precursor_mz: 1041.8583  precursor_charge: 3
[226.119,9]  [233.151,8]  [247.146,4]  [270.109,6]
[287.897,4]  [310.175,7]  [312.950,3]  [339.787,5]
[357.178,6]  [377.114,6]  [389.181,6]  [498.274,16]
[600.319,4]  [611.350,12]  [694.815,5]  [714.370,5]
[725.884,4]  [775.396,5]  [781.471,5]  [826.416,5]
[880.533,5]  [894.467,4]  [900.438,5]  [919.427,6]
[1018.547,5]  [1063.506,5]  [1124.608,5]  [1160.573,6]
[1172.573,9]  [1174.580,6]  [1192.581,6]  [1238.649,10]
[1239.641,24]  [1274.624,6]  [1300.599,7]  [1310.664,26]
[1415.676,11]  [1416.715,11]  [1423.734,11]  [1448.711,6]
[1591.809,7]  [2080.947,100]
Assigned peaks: 1310.664 is y12, 1239.641 is y11, 498.274 is y4, 611.350 is y5, 1423.734 is y13, 1172.573 is b12, 226.119 is internal GPA, 1300.599 is b13, 1124.608 is y10, 781.471 is y7, 880.533 is y8
Shortlist:
1. TGPAATTLNDVMQAESIIADN(deam)EVAVIGFFK, strong, 85%
PTMs: deamidation on N21
Formula: C138H219N33O47S
Calculated monoisotopic mass: 3122.5482 Da
Precursor error: +1.6 ppm
Species: Danio rerio

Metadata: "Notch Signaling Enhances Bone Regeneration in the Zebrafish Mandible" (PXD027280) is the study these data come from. The sample is from Danio rerio. Experimental condition: material: regenerating mandible tissue. enzyme=trypsin. Acquired on Q Exactive HF. Note that fragments of known charge are reported as if singly charged.